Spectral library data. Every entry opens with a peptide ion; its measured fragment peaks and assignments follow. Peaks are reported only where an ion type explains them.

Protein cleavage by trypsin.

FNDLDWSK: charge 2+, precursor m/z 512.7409
120.081 = 1000 = imm F
159.091 = 141 = imm W
234.145 = 103 = y2
262.119 = 42 = b2
344.145 = 29 = internal DLD
377.146 = 30 = b3
420.225 = 109 = y3
535.251 = 121 = y4
648.340 = 73 = y5
763.362 = 157 = y6
860.378 = 89 = y7-NH3
877.405 = 139 = y7
Estimated confidence: 0.99

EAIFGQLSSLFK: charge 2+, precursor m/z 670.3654
102.055 = 76 = a1
120.080 = 776 = imm F
147.113 = 96 = y1
177.102 = 17 = internal FG-CO
201.089 = 693 = b2
205.097 = 36 = internal FG
242.149 = 19 = internal QL
294.181 = 151 = y2
296.160 = 87 = b3-H2O
314.171 = 155 = b3
333.154 = 111 = internal FGQ
407.265 = 53 = y3
443.228 = 38 = b4-H2O
446.242 = 41 = internal IFGQ
494.300 = 118 = y4
581.329 = 266 = y5
694.412 = 263 = y6
805.447 = 78 = y7-NH3
822.468 = 118 = y7
862.468 = 148 = y8-NH3
879.493 = 1000 = y8
1026.561 = 989 = y9
1139.636 = 161 = y10
Estimated confidence: 0.99

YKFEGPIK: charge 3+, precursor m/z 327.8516
120.081 = 552 = imm F
129.101 = 655 = y1-H2O
136.075 = 1000 = imm Y
155.081 = 133 = internal GP
207.640 = 33 = y4++
242.187 = 22 = y2-H2O
249.123 = 56 = internal FE-CO
260.197 = 155 = y2
268.166 = 27 = internal GPI
275.141 = 65 = b2-NH3
277.117 = 34 = internal FE
292.166 = 63 = b2
334.140 = 21 = internal FEG
357.250 = 128 = y3
414.271 = 194 = y4
422.209 = 33 = b3-NH3
439.232 = 45 = b3
462.235 = 52 = internal KFEG
525.305 = 81 = y5-H2O
543.316 = 71 = y5
607.289 = 29 = b5-H2O
672.371 = 40 = y6-H2O
690.384 = 186 = y6
801.459 = 74 = y7-NH3
818.480 = 115 = y7
Estimated confidence: 0.99

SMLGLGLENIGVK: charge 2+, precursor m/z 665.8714
104.053 = 18 = imm M
129.101 = 161 = y1-H2O
130.085 = 53 = y1-NH3
147.113 = 142 = y1
191.085 = 507 = a2
219.080 = 517 = b2
228.132 = 54 = internal NI
246.183 = 20 = y2
300.157 = 22 = internal GLE
303.200 = 173 = y3
332.162 = 62 = b3
357.178 = 33 = internal LEN
389.186 = 126 = b4
414.199 = 38 = internal GLEN
416.288 = 92 = y4
641.359 = 47 = y6-H2O
659.372 = 201 = y6
772.458 = 187 = y7
829.478 = 1000 = y8
942.561 = 241 = y9
999.583 = 819 = y10
1112.667 = 285 = y11
Estimated confidence: 0.99

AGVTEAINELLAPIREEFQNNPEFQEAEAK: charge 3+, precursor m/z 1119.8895
120.081 = 95 = imm F
147.113 = 122 = y1
218.150 = 251 = y2
228.132 = 183 = b3
231.097 = 157 = internal TE
276.134 = 57 = internal FQ
302.135 = 283 = internal TEA
311.167 = 188 = b4-H2O
329.180 = 286 = b4
347.193 = 116 = y3
357.178 = 201 = internal INE
374.173 = 51 = internal PEF
418.230 = 263 = y4
428.214 = 104 = internal EAIN
440.216 = 172 = b5-H2O
458.229 = 163 = b5
511.252 = 278 = b6-H2O
529.263 = 385 = b6
547.273 = 228 = y5
614.350 = 67 = a7
624.336 = 100 = b7-H2O
631.270 = 106 = internal PEFQE
642.348 = 125 = b7
658.307 = 132 = y6-NH3
675.331 = 208 = y6
702.311 = 86 = internal PEFQEA
756.393 = 58 = b8
822.400 = 304 = y7
868.411 = 100 = b9-NH3
885.434 = 179 = b9
951.446 = 79 = y8
998.510 = 97 = b10
1030.483 = 76 = y9-H2O
1048.496 = 688 = y9
1162.544 = 144 = y10
1276.587 = 123 = y11
1965.906 = 95 = y16
2159.014 = 155 = y18-NH3
2176.030 = 1000 = y18
2230.040 = 158 = y19-NH3
2247.068 = 956 = y19
2342.137 = 131 = y20-H2O
2360.163 = 737 = y20
2456.218 = 99 = y21-NH3
2473.246 = 556 = y21
2584.284 = 111 = y22-H2O
2602.293 = 325 = y22
2698.344 = 203 = y23-H2O
2716.333 = 974 = y23
2812.393 = 117 = y24-NH3
2829.421 = 492 = y24
2882.454 = 91 = y25-H2O
2900.462 = 393 = y25
3011.488 = 55 = b27
3029.494 = 173 = y26
3130.548 = 107 = y27
Estimated confidence: 0.99

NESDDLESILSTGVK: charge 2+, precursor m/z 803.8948
102.055 = 211 = imm E
147.113 = 236 = y1
216.098 = 690 = a2
244.095 = 654 = b2
303.204 = 117 = y3
318.093 = 111 = internal SDD
404.251 = 164 = y4
429.127 = 81 = b4-NH3
491.283 = 446 = y5
604.365 = 526 = y6
717.460 = 204 = y7
915.516 = 143 = y9-H2O
933.528 = 889 = y9
1046.607 = 408 = y10
1161.639 = 338 = y11
1276.663 = 402 = y12
1345.682 = 139 = y13-H2O
1363.693 = 1000 = y13
Estimated confidence: 0.99